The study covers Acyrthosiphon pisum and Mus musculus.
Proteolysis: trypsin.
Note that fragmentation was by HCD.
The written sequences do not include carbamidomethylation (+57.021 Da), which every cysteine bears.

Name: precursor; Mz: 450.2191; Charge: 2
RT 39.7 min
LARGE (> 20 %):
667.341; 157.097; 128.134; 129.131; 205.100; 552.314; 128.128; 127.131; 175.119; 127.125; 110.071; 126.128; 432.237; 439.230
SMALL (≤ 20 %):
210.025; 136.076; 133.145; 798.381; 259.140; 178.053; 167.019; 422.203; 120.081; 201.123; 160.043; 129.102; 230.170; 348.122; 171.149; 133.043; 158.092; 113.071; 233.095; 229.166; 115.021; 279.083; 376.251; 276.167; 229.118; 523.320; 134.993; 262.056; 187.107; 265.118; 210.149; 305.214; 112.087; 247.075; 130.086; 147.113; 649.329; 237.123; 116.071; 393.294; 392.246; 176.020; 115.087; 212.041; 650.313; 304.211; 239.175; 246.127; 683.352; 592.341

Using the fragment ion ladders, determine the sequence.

The precursor ion at m/z 450.2191 carries charge 2+, so its neutral mass is 898.424 Da.

y ladder from the C-terminus, baseline water + proton = 19.018:
y1 175.119: +156.101 = R
y2 276.167: +101.048 = T
y3 439.230: +163.063 = Y
y4 552.314: +113.084 = L/I
y5 667.341: +115.027 = D
y6 798.381: +131.040 = M
The whole peptide (MH+) lies 101.05 above the last y ion, matching T

Reading the b ions from the N-terminus, with a proton (1.007) as the start:
b2 233.095: +232.088 = a gap that could be M + T
b3 348.122: +115.027 = D

Calculated mass 898.422 Da; matched peptide TMDIYTR. Note that the steps do not separate L from I.

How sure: 0.99
Explained peaks:
667.341 → y(5)
205.100 → a(2)
552.314 → y(4)
175.119 → y(1)
439.230 → y(3)
136.076 → Imm-Y
798.381 → y(6)
259.140 → y(2)-NH3
422.203 → y(3)-NH3
348.122 → b(3)
158.092 → y(1)-NH3
233.095 → b(2)
276.167 → y(2)
112.087 → Imm-R-NH3
649.329 → y(5)-H2O
650.313 → y(5)-NH3